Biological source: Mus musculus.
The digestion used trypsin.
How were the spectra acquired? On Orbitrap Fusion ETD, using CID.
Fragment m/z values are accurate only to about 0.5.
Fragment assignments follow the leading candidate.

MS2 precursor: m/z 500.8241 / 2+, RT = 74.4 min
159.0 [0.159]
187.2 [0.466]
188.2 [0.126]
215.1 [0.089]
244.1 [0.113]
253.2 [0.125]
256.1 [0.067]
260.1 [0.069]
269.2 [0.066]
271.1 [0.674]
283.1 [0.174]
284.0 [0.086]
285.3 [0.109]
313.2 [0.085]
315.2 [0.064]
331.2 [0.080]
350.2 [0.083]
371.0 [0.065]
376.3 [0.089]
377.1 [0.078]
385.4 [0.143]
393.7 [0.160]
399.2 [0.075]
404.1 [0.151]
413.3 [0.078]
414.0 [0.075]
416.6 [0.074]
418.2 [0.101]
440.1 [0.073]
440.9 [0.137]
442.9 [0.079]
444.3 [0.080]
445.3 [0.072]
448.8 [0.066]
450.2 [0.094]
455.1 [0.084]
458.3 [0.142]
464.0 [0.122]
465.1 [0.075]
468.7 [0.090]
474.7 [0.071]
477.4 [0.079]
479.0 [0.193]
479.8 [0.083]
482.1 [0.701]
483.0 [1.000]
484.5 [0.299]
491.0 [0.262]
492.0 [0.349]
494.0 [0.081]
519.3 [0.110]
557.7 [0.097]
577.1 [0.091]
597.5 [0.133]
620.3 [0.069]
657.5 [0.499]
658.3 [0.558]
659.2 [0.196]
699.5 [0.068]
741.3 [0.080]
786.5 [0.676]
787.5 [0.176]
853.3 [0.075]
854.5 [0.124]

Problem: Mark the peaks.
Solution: 260.1: y2, 331.2: y3, 444.3: y4, 658.3: y6, 786.5: y7, 450.2: y8++, 215.1: b2, 458.3: b4, 741.3: b7, 854.5: b8, 313.2: y3-H2O, 440.1: b4-H2O, 187.2: a2, 315.2: a3, 492.0: p-H2O++, 659.2: y6 13C, 787.5: y7 13C

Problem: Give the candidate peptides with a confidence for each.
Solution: TLKDVIALK
Conf.: almost certain
Runners-up: nothing close